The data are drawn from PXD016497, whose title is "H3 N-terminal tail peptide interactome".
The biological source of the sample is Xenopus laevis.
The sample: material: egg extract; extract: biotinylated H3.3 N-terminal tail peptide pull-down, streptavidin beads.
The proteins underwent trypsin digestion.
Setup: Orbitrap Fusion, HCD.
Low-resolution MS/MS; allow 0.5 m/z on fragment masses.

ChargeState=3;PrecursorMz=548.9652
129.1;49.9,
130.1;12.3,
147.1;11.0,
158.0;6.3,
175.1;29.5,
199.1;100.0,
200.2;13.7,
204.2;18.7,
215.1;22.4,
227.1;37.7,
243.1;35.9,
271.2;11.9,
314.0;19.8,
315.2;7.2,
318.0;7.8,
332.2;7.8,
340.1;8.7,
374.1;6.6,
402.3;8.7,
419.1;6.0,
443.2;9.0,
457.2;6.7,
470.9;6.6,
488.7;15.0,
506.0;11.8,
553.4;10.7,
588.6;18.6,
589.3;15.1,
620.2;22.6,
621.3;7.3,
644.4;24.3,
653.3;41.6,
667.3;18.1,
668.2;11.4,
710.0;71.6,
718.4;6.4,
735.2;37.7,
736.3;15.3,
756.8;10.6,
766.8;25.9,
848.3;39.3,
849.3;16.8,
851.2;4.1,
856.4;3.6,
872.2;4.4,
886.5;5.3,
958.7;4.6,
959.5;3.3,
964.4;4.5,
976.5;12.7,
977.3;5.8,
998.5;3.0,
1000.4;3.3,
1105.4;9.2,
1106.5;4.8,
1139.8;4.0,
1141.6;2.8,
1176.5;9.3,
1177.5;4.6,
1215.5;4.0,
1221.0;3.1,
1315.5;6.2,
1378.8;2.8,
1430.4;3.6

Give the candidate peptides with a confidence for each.
IILEAEKIDGGSSQGK
Certainty: 0.99

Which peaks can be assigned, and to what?
129.1 y1-H2O, 147.1 y1, 199.1 a2, 204.2 y2, 227.1 b2, 314.0 y3-H2O, 332.2 y3, 340.1 b3, 419.1 y4, 488.7 y10^2, 553.4 y11^2, 588.6 y12^2, 620.2 y7, 621.3 y7 M+1, 644.4 y13-H2O^2, 653.3 y13^2, 710.0 y14^2, 735.2 y8, 736.3 y8 M+1, 766.8 y15^2, 848.3 y9, 849.3 y9 M+1, 976.5 y10, 977.3 y10 M+1, 1105.4 y11, 1106.5 y11 M+1, 1176.5 y12, 1177.5 y12 M+1

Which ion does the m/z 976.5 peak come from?
m/z 976.5 is due to y10, that is, the last 10 residues (KIDGGSSQGK), charge 1+.

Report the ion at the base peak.
That's a2 at m/z 199.1, in other words the first 2 residues (II), charge 1+, minus CO.